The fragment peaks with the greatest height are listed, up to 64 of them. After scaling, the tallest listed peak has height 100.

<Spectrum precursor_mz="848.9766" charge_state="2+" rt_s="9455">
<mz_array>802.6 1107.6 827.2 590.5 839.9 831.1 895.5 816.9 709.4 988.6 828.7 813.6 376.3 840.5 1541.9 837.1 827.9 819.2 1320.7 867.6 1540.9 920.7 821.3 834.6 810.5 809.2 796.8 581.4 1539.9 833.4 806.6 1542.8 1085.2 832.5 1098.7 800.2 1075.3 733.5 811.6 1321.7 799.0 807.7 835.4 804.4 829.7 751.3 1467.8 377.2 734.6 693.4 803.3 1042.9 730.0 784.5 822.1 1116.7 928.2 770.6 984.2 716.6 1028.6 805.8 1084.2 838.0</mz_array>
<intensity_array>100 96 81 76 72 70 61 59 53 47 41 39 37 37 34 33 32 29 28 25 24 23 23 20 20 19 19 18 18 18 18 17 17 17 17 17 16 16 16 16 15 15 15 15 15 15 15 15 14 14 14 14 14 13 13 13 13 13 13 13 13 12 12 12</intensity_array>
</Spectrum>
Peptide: [TMT6plex]-FGFQWPDTLK[TMT6plex] [almost certain, 99%]
PTMs: a TMT 6/10/11-plex tag on the N-terminus and a TMT 6/10/11-plex tag on K10 | Molecular formula: C77[13C]8H123N15[15N]2O19 | Theoretical neutral mass: 1695.9390 Da | Precursor error: -0.2 ppm | Matched intensity: 35% | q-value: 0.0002 | Observed mass: 1695.939 Da
Fragment assignments: 376.3 = y1; 590.5 = y3; 802.6 = y5; 988.6 = y6; 1116.7 = y7; 1320.7 = y9; 581.4 = b3; 709.4 = b4; 895.5 = b5; 1107.6 = b7; 784.5 = y5-18; 839.9 = precursor-18^2

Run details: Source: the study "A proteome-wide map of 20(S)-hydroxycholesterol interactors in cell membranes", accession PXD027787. Sampled organism(s): Mus musculus. Recorded for this sample: strain: NIH3T3; material: cell lysate; extract: biotinylated 20(S)-hydroxycholesterol probe pulldown; method: TMT6plex labelling, real-time search. The protease used was trypsin. Method used for fragmentation: CID. Fragment m/z values are accurate only to about 0.5.